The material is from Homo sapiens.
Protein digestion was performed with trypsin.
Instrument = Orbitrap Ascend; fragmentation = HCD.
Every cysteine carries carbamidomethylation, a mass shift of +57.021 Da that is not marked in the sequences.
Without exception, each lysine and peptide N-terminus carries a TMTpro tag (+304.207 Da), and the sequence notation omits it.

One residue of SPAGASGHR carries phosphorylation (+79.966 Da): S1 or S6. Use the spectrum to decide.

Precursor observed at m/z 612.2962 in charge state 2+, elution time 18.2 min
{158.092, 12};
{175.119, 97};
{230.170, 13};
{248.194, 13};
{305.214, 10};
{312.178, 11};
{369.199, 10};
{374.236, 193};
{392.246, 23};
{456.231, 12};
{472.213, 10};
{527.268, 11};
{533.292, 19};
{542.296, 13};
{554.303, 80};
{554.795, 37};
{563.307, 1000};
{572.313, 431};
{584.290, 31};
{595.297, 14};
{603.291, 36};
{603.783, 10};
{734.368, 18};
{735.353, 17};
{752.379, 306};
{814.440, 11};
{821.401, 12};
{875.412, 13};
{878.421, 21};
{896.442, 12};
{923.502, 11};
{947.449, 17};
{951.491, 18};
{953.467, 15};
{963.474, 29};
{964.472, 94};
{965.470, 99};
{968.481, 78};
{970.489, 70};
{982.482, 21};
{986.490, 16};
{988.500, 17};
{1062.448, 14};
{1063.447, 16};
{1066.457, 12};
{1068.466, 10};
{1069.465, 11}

When tested against y4 at 456.231, y6 at 584.290 and y8 at 752.379, the placement at S1 holds and the placement at S6 does not. Modified at S1: S[+79.9663]PAGASGHR.

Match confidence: 99%
Peak identities: y1 = 175.119 | y2 = 312.178 | y3 = 369.199 | y4 = 456.231 | y5 = 527.268 | y6 = 584.290 | y8 = 752.379 | b1 = 472.213 | y1-NH3 = 158.092 | y8-H2O = 734.368 | y8-NH3 = 735.353 | b7-H3PO4 = 814.440 | b8-H3PO4 = 951.491 | parent-H3PO4^2 = 563.307 | parent-H2O^2 = 603.291 | parent-NH3^2 = 603.783 | whole tag = 305.214